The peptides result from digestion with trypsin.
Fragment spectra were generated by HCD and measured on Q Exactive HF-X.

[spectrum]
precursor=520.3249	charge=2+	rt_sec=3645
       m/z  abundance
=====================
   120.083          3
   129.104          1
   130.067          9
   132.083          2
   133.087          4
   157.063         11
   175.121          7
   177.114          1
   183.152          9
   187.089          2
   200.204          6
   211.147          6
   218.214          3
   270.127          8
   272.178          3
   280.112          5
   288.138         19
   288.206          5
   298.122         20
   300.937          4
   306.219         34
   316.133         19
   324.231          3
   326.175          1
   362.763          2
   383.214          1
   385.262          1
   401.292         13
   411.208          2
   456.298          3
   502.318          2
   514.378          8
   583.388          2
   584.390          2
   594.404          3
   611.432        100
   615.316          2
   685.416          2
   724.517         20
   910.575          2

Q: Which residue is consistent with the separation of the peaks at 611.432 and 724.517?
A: The gap comes to 113.085. The residue that fits is leucine or isoleucine (L/I), residue mass 113.084.

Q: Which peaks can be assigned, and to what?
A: 175.121 y1+; 288.206 y2+; 401.292 y3+; 514.378 y4+; 611.432 y5+; 306.219 y5++; 724.517 y6+; 362.763 y6++; 316.133 b2+; 594.404 y5-NH3+; 298.122 b2-H2O+; 411.208 b3-H2O+; 288.138 a2+; 183.152 int LP-CO; 211.147 int LP; 324.231 int LPI

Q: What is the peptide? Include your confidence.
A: EWLPIILR (confident)

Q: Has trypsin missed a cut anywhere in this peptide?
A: No site was missed.

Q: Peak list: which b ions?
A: b2.

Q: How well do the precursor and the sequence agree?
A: Referenced to the computed m/z of 520.3186, the error is +12.2 ppm.

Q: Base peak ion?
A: For m/z 611.432, the assignment is y5+: the last 5 residues (PIILR), charge 1+.